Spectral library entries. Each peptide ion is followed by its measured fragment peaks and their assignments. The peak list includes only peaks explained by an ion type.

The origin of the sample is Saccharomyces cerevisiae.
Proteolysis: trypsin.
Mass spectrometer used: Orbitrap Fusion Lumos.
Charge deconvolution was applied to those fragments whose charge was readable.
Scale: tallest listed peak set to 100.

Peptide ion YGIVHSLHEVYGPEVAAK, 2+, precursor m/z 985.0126
218.150 30 y2
221.092 11 b2
225.098 6 int. HS
227.103 20 int. PE
229.119 5 int. EV
284.125 15 int. GPE
289.187 41 y3
326.171 11 int. PEV
334.177 28 b3
383.192 8 int. GPEV
388.257 16 y4
397.208 5 int. PEVA
447.188 7 int. YGPE
467.224 11 int. SLHE
542.310 11 a5
570.306 24 b5
614.351 22 y6
639.326 12 b6-H2O
657.336 28 b6
671.374 38 y7
726.866 6 b13^2
742.428 7 a7
752.408 10 b7-H2O
770.422 23 b7
818.425 8 y15^2
834.438 37 y8
876.447 8 b16^2
879.486 11 a8
907.479 25 b8
933.502 30 y9
976.003 8 parent-H2O^2
1008.523 10 a9
1036.522 80 b9
1062.547 27 y10
1107.593 9 a10
1135.592 89 b10
1199.607 49 y11
1298.656 67 b11
1312.690 31 y12
1355.677 73 b12
1399.724 40 y13
1536.784 61 y14
1581.774 100 b14
1680.843 17 b15
1969.020 68 parent
Posterior probability: 0.99